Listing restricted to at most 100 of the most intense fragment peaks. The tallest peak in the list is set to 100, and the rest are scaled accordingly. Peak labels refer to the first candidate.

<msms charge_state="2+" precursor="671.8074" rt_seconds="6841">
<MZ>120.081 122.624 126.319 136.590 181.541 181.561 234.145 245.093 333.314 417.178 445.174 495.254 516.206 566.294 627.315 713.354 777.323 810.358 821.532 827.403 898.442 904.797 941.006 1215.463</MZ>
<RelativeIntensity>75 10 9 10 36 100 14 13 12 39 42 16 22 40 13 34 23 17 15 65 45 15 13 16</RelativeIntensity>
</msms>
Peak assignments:
y_2 +SK	234.145
y_4 +NF	495.254
y_5 +A	566.294
y_6 +F	713.354
y_7 +N	827.403
y_8 +A	898.442
b_4	445.174
b_5 +A	516.206
b_7 +NF	777.323
a_4	417.178
F immonium	120.081
Best hit: (-17.03)-QDAFANFANFSK (99%)
Modifications: cyclisation to pyroglutamate on the N-terminus
Formula: C62H83N15O19
Mass error: +1.0 ppm
Intensity explained: 60%
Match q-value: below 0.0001
Neutral mass: 1341.600 Da
Order taken from the database: Q1-F4, N9-F10, S11-K12

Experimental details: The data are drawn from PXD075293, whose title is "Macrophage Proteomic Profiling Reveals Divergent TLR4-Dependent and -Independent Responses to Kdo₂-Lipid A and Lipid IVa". This sample is of Mus musculus origin. Sample details: strain: immortalized bone-marrow-derived macrophages (iBMDM); material: cells; genotype: wild type; treatment: Pam3CSK4 priming then transfected Kdo2-lipid A (double stimulation); time: 6 h priming then 24 h transfection. Enzymatic digestion was performed using trypsin. Instrument used: LTQ Orbitrap Elite. Fragmentation used: HCD.